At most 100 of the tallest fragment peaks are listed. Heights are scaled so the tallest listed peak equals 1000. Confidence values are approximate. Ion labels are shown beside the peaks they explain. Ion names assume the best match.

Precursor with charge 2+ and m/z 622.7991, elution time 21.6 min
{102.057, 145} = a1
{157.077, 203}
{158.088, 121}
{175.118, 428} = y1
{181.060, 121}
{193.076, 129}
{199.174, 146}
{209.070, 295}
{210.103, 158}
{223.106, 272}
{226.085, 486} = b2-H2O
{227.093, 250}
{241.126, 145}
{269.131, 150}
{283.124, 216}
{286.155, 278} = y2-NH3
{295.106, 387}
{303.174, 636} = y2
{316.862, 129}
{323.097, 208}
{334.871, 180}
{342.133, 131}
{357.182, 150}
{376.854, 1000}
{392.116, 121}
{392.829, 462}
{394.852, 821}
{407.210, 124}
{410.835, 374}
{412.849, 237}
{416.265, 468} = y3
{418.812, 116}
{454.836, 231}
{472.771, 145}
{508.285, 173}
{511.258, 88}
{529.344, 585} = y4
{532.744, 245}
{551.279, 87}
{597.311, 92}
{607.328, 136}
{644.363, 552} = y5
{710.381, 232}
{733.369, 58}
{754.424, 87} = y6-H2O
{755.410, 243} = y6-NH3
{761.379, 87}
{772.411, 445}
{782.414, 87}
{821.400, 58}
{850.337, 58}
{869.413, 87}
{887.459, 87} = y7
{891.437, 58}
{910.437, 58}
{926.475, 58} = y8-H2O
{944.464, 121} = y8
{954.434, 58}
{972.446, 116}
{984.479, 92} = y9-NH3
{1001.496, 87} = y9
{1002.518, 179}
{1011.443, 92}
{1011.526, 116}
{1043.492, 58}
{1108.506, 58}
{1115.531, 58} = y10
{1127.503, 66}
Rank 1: ENGGDQDLIQR
How sure: confident
Modified residues: none
Monoisotopic mass: 1243.5793 Da
Error: +3.5 ppm
Backbone bonds with an ion: 9 of 10
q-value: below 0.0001
Neutral mass: 1243.584 Da
Stretches of unproven order: D5-Q6

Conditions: The sample derives from Corynebacterium glutamicum ATCC 13032. The sample: strain: ATCC 13032; genotype: wild type; material: cells; medium: glucose minimal medium; time: late exponential phase; treatment: regular iron; dose: 36 µM iron. The peptides result from digestion with trypsin. Instrument | TripleTOF 6600.